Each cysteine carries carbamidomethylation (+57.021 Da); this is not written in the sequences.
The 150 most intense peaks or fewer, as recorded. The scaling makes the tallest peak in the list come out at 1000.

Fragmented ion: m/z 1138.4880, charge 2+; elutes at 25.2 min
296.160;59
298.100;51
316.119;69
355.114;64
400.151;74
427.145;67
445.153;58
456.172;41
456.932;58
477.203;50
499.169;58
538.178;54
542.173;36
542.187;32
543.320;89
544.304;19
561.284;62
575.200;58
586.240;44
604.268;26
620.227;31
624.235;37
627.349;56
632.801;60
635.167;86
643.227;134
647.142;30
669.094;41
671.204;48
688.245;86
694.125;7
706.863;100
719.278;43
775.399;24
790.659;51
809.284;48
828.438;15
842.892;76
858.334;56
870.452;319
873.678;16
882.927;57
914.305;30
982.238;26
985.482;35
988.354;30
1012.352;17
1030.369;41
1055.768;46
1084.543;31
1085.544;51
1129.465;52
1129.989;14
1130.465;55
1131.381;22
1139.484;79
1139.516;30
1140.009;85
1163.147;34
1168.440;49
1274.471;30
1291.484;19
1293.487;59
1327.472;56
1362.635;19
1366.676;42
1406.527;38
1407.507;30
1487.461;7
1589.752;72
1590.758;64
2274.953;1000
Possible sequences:
#1 EGEEENPEDYVDPETPLGEK	highly likely, 90%
Modified residues: none; Formula: C96H142N22O42; Precursor error: -1.6 ppm; Backbone bonds with an ion: 8 of 19; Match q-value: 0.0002
Ions assigned: 298.100 (b3-H2O) | 316.119 (b3) | 427.145 (b4-H2O) | 445.153 (b4) | 456.172 (internal NPED) | 543.320 (y5) | 671.204 (b6-NH3) | 688.245 (b6) | 842.892 (y15-H2O²⁺) | 870.452 (y8) | 985.482 (y9) | 1012.352 (b9-NH3) | 1084.543 (y10) | 1129.465 (precursor-H2O²⁺) | 1129.989 (precursor-NH3²⁺) | 1274.471 (b11-NH3) | 1291.484 (b11) | 1362.635 (y12) | 1406.527 (b12)

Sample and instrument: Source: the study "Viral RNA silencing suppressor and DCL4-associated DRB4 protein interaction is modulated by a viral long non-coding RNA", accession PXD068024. The sample under study is from Nicotiana benthamiana. Proteolysis: trypsin.